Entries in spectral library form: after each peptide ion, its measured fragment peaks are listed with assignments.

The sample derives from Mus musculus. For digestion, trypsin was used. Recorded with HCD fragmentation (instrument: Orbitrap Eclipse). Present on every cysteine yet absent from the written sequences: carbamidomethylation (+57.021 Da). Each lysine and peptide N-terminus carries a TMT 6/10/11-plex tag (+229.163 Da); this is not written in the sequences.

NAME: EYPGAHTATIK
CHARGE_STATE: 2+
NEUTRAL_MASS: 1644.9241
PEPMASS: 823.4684
110.07; I=262 <immonium H>
136.08; I=45 <immonium Y>
155.08; I=49 <int PG>
173.15; I=70
176.16; I=67
181.11; I=30 <int AH-CO>
181.57; I=76
186.15; I=64
188.16; I=104
209.10; I=53 <int AH>
221.10; I=43 <int HT-H2O>
226.12; I=49 <int PGA>
230.17; I=999 <tag ion>
239.11; I=88 <int HT>
243.14; I=33
248.11; I=33
248.18; I=38
266.12; I=33 <int GAH>
287.19; I=33
292.14; I=39 <int AHT-H2O>
294.12; I=30
310.15; I=42 <int AHT>
331.22; I=534 <a1>
335.18; I=155
358.23; I=29
359.21; I=947 <b1>
363.18; I=122 <int PGAH>
376.28; I=360 <y1>
393.19; I=55
420.20; I=40
441.27; I=45 <y6-H2O++>
446.21; I=82
464.22; I=65 <int PGAHT>
489.36; I=150 <y2>
494.28; I=296 <a2>
498.25; I=30
517.25; I=43
522.28; I=384 <b2>
526.24; I=38
535.26; I=50 <int PGAHTA>
547.33; I=33
590.41; I=172 <y3>
600.29; I=36
618.30; I=75
619.33; I=53 <b3>
636.31; I=33
648.36; I=34 <a4>
661.44; I=188 <y4>
676.35; I=223 <b4>
719.39; I=186 <a5>
731.38; I=32
744.48; I=31 <y5-H2O>
747.39; I=239 <b5>
762.49; I=174 <y5>
805.46; I=211
856.45; I=74 <a6>
884.45; I=88 <b6>
899.55; I=73 <y6>
957.50; I=29 <a7>
985.49; I=39 <b7>
1027.60; I=28 <y8>
1056.53; I=31 <b8>
1124.66; I=82 <y9>
1139.57; I=45 <b9-H2O>
P(correct): 99%